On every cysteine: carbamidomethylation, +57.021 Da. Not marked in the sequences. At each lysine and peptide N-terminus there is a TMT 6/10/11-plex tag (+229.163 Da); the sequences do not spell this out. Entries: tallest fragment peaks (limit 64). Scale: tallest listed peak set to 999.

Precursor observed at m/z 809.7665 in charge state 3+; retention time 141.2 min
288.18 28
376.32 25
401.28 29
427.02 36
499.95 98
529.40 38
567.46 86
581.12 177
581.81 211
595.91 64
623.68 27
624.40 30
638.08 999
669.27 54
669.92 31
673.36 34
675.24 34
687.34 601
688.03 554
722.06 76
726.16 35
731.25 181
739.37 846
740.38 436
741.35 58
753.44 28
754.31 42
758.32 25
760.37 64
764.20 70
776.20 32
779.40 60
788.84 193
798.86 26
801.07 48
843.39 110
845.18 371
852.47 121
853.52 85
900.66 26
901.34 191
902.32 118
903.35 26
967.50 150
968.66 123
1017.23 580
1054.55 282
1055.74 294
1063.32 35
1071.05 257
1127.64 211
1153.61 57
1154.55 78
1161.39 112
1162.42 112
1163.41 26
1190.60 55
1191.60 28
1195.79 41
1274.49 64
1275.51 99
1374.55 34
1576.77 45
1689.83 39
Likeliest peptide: FDDM(ox)FPYLVSDIPIQLLR
Estimated confidence: near certain, 99%
Formula: C111[13C]4H176N23[15N]O31S; Theoretical neutral mass: 2426.2759 Da; Backbone bonds with an ion: 11 of 17; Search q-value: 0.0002; Protein: Cytochrome P450 7B1 (Cyp7b1, Q60991); Location: 217-234; Organism: Mus musculus; Neutral mass: 2426.278 Da
Peak annotations: 288.18 (y2) | 401.28 (y3) | 529.40 (y4) | 581.12 (b7^2) | 624.40 (y5-H2O) | 687.34 (b9^2) | 731.25 (b10^2) | 739.37 (y6) | 740.38 (y6+i) | 754.31 (b4) | 779.40 (b11-H2O^2) | 788.84 (b11^2) | 845.18 (b12^2) | 852.47 (y7) | 853.52 (y7+i) | 901.34 (b5) | 902.32 (b5+i) | 967.50 (y8) | 1017.23 (y17-H2O^2) | 1054.55 (y9) | 1153.61 (y10) | 1161.39 (b7) | 1274.49 (b8)

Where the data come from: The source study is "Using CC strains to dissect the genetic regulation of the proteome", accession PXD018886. The sample under study is from Mus musculus. Sample details: material: liver; strain: Collaborative Cross inbred strains (mixed); mixed: 10 Collaborative Cross mice of both sexes plus pooled reference channel. The proteins underwent trypsin digestion. Instrument and fragmentation method: Orbitrap Fusion Lumos, CID. Fragment masses are of low resolution, good to about 0.5 m/z.